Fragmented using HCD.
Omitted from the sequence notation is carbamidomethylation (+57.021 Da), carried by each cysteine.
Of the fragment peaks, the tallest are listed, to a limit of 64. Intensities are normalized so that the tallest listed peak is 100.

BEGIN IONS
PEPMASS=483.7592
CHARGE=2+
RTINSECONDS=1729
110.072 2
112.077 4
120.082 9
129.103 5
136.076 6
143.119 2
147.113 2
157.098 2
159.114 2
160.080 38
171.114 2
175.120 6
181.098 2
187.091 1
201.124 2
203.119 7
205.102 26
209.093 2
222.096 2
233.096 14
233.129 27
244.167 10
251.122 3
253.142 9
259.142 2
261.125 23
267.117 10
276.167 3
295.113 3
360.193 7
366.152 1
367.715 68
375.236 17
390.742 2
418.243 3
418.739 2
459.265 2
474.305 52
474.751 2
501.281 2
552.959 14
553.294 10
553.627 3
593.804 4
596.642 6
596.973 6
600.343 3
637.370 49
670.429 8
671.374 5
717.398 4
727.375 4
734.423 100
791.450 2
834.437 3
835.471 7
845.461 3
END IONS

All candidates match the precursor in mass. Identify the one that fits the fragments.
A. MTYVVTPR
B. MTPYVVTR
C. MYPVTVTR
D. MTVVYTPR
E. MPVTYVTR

B
Number of matched b and y ions: 6 for A, 10 for B, 6 for C, 6 for D and 5 for E.

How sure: 0.99
Interpreted peaks: y1 = 175.120; y2 = 276.167; y3 = 375.236; y4 = 474.305; y5 = 637.370; y6 = 734.423; y6++ = 367.715; y7 = 835.471; y7++ = 418.243; b2 = 233.096; y2-NH3 = 259.142; y6-NH3 = 717.398; a2 = 205.102; precursor-H2O++ = 474.751; internal VT = 201.124; internal PY-CO = 233.129; internal PY = 261.125; internal PYV = 360.193; internal PYVV = 459.265; immonium Y = 136.076